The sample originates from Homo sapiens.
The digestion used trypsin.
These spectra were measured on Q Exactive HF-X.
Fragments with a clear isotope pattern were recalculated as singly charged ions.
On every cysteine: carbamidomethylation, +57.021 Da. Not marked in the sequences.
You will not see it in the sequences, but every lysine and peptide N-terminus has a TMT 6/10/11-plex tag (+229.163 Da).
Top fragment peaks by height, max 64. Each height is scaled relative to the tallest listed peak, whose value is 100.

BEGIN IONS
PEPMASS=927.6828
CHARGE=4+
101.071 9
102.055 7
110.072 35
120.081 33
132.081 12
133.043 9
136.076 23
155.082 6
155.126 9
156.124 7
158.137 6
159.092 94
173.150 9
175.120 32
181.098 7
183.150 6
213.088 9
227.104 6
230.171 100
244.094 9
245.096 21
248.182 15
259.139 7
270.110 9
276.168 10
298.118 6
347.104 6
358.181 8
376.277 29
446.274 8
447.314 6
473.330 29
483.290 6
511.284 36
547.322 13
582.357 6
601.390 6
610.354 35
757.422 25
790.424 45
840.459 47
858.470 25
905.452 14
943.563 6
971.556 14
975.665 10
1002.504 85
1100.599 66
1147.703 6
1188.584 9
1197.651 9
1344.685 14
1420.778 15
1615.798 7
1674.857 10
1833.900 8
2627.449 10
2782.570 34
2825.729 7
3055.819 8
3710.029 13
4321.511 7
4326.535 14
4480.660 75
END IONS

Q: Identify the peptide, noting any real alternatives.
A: SGHVFTIEPM(+15.99)ICEGGWQDETWPDGWTAVTR
Estimated probability: 99%

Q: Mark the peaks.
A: 175.120 = y1 +R, 276.168 = y2 +T, 446.274 = y4 +AV, 547.322 = y5 +T, 790.424 = y7 +GW, 905.452 = y8 +D, 1002.504 = y9 +P, 1188.584 = y10 +W, 511.284 = b3 +SGH, 610.354 = b4 +V, 757.422 = b5 +F, 858.470 = b6 +T, 971.556 = b7 +I, 1100.599 = b8 +E, 1197.651 = b9 +P, 1344.685 = b10 +M(+15.99), 259.139 = y2-NH3, 840.459 = b6-H2O, 483.290 = a3, 582.357 = a4, 943.563 = a7, 213.088 = internal PD, 227.104 = internal EP, 244.094 = internal QD, 245.096 = internal PM(+15.99), 270.110 = internal PDG, 347.104 = internal CEG, 358.181 = internal PM(+15.99)I, 101.071 = imm Q, 102.055 = imm E, 110.072 = imm H, 120.081 = imm F, 133.043 = imm C(cam), 159.092 = imm W, 230.171 = cleaved tag

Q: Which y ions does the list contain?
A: y1, y2, y4, y5, y7, y8, y9 and y10.

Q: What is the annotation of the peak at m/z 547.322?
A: m/z 547.322 is identified as y5, representing the last 5 residues (TAVTR), charge 1+.

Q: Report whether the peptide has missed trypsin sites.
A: The peptide contains none.